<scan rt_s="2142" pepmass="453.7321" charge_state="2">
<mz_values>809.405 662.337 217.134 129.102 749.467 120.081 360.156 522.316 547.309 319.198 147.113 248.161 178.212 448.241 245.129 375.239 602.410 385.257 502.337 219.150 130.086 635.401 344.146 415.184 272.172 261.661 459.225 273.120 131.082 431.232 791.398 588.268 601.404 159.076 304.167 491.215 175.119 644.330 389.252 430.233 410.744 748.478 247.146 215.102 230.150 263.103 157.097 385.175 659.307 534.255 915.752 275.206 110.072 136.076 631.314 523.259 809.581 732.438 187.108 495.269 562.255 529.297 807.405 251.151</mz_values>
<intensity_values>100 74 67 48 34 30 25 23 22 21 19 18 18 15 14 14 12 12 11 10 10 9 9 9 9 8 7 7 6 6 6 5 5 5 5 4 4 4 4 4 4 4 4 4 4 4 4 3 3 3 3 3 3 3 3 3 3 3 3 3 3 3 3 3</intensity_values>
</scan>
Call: PFDVEATK, very high
Share of listed intensity explained: 68% | Cleavages seen: 7 of 7 | Order not shown by the fragments: none
Assigned peaks:
m/z 120.081: imm(F)
m/z 129.102: y1-H2O
m/z 130.086: y1-NH3
m/z 147.113: y1
m/z 187.108: int. DV-CO
m/z 215.102: int. DV
m/z 217.134: a2
m/z 230.150: y2-H2O
m/z 245.129: b2
m/z 248.161: y2
m/z 263.103: int. FD
m/z 319.198: y3
m/z 344.146: int. DVE
m/z 360.156: b3
m/z 415.184: int. DVEA
m/z 430.233: y4-H2O
m/z 431.232: a4
m/z 448.241: y4
m/z 459.225: b4
m/z 491.215: int. FDVE
m/z 529.297: y5-H2O
m/z 547.309: y5
m/z 588.268: b5
m/z 631.314: a6
m/z 644.330: y6-H2O
m/z 659.307: b6
m/z 662.337: y6
m/z 791.398: y7-H2O
m/z 809.405: y7

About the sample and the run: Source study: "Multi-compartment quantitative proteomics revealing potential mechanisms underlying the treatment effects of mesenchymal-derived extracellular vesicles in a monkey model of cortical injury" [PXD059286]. This one is from Macaca mulatta. Conditions of this sample: material: depleted plasma; health: cortical injury of primary motor cortex; time: 14 days after injury (before second infusion). The protein sample was treated with trypsin for digestion. The peptide ions were fragmented by HCD; the mass spectrometer was Orbitrap Fusion Lumos.